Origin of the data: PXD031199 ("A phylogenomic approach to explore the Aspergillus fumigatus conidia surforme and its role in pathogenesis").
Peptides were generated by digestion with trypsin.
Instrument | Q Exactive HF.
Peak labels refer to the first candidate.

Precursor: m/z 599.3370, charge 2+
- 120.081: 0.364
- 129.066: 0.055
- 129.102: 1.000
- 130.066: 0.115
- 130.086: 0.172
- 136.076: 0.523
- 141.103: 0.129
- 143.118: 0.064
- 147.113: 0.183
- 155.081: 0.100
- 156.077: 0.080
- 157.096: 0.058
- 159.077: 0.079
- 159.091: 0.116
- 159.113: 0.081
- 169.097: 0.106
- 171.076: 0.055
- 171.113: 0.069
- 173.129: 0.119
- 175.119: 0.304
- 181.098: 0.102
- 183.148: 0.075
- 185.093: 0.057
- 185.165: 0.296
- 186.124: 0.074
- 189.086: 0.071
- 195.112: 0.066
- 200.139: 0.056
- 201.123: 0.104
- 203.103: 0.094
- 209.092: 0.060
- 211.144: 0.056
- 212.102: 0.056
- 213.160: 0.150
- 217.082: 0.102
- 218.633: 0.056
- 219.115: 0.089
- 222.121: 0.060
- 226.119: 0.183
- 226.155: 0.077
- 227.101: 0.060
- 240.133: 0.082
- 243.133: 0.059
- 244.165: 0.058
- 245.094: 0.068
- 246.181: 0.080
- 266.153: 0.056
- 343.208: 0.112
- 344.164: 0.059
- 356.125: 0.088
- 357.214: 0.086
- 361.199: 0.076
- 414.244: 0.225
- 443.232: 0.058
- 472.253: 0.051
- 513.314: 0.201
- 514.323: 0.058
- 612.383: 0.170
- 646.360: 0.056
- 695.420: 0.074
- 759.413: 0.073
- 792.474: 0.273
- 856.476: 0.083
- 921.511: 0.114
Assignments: y1 (175.12); a2 (185.17); b2 (213.16); internal APA (240.13); y3 (343.21); internal PM[Oxidation]V (344.16); y4 (414.24); internal PM[Oxidation]VV (443.23); y5 (513.31); y6 (612.38); y7-CH4SO (695.42); y7 (759.41); y8-CH4SO (792.47); y8 (856.48); y9-CH4SO (921.51)
Possible identities:
1. VIEPM[Oxidation]VVAPAR | low
2. VLEPM[Oxidation]VVAPAR | low
These differ only by I and L, which have the same mass.